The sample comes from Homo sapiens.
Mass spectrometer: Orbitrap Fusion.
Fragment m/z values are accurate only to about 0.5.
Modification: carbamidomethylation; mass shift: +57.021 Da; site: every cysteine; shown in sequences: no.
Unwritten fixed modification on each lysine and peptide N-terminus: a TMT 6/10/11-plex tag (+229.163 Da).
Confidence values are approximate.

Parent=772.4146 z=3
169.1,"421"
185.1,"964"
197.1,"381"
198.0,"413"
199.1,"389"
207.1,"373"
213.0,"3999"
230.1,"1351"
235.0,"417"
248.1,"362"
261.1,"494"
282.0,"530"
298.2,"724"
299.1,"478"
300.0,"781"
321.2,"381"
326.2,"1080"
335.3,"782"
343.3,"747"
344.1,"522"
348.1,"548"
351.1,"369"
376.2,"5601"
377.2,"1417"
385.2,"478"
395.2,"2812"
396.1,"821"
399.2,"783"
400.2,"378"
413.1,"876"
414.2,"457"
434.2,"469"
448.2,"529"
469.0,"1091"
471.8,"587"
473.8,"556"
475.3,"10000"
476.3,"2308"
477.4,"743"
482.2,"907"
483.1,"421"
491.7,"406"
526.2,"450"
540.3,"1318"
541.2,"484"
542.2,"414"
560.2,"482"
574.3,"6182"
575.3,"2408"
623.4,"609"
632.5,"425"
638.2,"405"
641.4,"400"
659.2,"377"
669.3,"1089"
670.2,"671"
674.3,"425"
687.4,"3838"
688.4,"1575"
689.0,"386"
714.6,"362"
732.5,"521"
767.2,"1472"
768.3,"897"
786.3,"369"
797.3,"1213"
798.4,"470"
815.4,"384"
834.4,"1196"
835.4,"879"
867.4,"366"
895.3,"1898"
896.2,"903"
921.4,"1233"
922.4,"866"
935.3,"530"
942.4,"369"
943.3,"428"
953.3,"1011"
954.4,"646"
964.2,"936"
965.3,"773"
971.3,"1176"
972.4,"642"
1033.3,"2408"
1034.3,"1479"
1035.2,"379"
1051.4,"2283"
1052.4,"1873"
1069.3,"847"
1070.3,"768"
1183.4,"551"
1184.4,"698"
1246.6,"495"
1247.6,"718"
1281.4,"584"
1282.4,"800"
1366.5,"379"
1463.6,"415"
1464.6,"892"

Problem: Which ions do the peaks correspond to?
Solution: y1 = 376.2; y2 = 475.3; y3 = 574.3; y4 = 687.4; y5 = 834.4; y9 = 1246.6; b4 = 638.2; b5 = 767.2; b6 = 895.3; b8 = 1069.3; b10 = 1281.4; b4-H3PO4 = 540.3; b6-H3PO4 = 797.3; b8-H3PO4 = 971.3; b8-H2O = 1051.4; b10-H3PO4 = 1183.4; b12-H2O = 1463.6; b12-NH3 = 1464.6; y4-H2O or b5-H3PO4 = 669.3; y6 or b16-H3PO4²⁺ = 921.4; y1 13C = 377.2; y2 13C = 476.3; b4-H3PO4 13C = 541.2; y4 13C = 688.4; b5 13C = 768.3; b6-H3PO4 13C = 798.4; b6 13C = 896.2; b8-H3PO4 13C = 972.4; b8-H2O 13C = 1052.4

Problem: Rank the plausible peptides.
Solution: LGS[Phospho]AEQSSPDLSFLVVK
Match probability: 0.99

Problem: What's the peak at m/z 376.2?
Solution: m/z 376.2 corresponds to y1, i.e. the last residue (K), charge 1+.

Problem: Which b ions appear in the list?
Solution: b4, b5, b6, b8 and b10.

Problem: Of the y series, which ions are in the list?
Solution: y1, y2, y3, y4, y5 and y9.